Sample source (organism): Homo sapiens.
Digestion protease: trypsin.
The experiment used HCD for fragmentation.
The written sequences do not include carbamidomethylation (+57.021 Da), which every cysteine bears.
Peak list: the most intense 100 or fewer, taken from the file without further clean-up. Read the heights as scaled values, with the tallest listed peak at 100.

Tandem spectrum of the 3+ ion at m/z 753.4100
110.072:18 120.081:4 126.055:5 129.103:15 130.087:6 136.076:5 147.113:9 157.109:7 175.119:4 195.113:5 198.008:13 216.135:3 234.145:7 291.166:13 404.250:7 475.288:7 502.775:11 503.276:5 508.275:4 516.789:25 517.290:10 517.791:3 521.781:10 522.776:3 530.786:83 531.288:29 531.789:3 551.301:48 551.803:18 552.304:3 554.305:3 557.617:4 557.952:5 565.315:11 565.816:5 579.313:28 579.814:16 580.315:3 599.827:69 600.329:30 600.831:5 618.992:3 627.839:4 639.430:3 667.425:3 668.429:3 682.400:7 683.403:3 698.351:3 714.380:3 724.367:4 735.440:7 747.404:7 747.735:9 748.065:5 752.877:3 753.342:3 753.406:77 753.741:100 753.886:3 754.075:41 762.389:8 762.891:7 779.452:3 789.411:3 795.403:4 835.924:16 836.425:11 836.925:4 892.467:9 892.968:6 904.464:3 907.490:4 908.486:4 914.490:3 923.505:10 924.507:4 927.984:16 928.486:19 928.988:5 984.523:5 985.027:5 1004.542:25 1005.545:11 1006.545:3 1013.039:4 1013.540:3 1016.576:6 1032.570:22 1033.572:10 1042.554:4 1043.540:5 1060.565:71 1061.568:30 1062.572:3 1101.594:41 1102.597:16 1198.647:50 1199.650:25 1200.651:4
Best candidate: RPSAAAKPSGHPPPGDFIALGSK
Probability: 0.99
Other contenders: -
PTMs: none
Matched intensity: 88%
Bonds covered: 15 of 22
From protein: Integrator complex subunit 1 (INTS1, Q8N201)
Organism: Homo sapiens
Stretches of unproven order: R1-A6, S9-G10, G15-D16
Peaks accounted for: 147.113 (y(1)), 234.145 (y(2)), 291.166 (y(3)), 404.250 (y(4)), 475.288 (y(5)), 735.440 (y(7)), 907.490 (y(9)), 1004.542 (y(10)), 502.775 (y(10)^2), 1101.594 (y(11)), 551.301 (y(11)^2), 1198.647 (y(12)), 599.827 (y(12)^2), 554.305 (b(6)), 682.400 (b(7)), 779.452 (b(8)), 923.505 (b(10)), 1060.565 (b(11)), 530.786 (b(11)^2), 579.313 (b(12)^2), 627.839 (b(13)^2), 762.389 (b(16)^2), 835.924 (b(17)^2), 892.467 (b(18)^2), 927.984 (b(19)^2), 984.523 (b(20)^2), 1013.039 (b(21)^2), 129.103 (y(1)-H2O), 130.087 (y(1)-NH3), 216.135 (y(2)-H2O), 1042.554 (b(11)-H2O), 1043.540 (b(11)-NH3), 521.781 (b(11)-H2O^2), 1032.570 (a(11)), 747.404 (precursor-H2O^3), 753.406 (precursor^3), 195.113 (internal PP), 110.072 (Imm-H), 120.081 (Imm-F), 503.276 (y(10)^2 M+1), 531.288 (b(11)^2 M+1), 531.789 (b(11)^2 M+2), 551.803 (y(11)^2 M+1), 552.304 (y(11)^2 M+2), 579.814 (b(12)^2 M+1), 580.315 (b(12)^2 M+2), 600.329 (y(12)^2 M+1), 600.831 (y(12)^2 M+2), 683.403 (b(7) M+1), 747.735 (precursor-H2O^3 M+1), 748.065 (precursor-H2O^3 M+2), 753.741 (precursor^3 M+1), 754.075 (precursor^3 M+2), 762.891 (b(16)^2 M+1), 836.425 (b(17)^2 M+1), 836.925 (b(17)^2 M+2), 892.968 (b(18)^2 M+1), 924.507 (b(10) M+1), 928.486 (b(19)^2 M+1), 928.988 (b(19)^2 M+2), 985.027 (b(20)^2 M+1), 1005.545 (y(10) M+1), 1006.545 (y(10) M+2), 1013.540 (b(21)^2 M+1), 1033.572 (a(11) M+1), 1061.568 (b(11) M+1), 1062.572 (b(11) M+2), 1102.597 (y(11) M+1), 1199.650 (y(12) M+1), 1200.651 (y(12) M+2)